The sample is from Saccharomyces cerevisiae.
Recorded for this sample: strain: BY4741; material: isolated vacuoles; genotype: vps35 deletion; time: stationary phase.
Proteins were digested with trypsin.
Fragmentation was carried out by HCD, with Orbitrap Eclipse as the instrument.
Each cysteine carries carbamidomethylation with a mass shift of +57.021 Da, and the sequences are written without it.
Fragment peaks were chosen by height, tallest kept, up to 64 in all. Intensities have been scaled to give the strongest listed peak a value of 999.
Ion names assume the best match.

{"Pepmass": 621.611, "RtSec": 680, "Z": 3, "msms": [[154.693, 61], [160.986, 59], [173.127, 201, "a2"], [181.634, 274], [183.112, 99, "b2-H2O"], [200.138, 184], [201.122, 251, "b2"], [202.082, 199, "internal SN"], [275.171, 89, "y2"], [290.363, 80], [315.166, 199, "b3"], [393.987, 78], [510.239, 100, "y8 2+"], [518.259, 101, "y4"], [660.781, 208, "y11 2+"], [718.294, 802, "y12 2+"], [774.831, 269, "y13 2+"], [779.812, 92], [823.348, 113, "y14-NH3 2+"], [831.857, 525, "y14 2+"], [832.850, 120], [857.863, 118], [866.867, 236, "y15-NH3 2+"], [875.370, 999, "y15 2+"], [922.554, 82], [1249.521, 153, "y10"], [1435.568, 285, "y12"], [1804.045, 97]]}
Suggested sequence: ISNIDADDDKEENEQK, almost certain, 99%
Chemical formula: C74H119N21O35
Calculated mass: 1861.8177 Da
Explained intensity: 79%
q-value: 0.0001
Taxon: Saccharomyces cerevisiae
Neutral mass: 1861.811 Da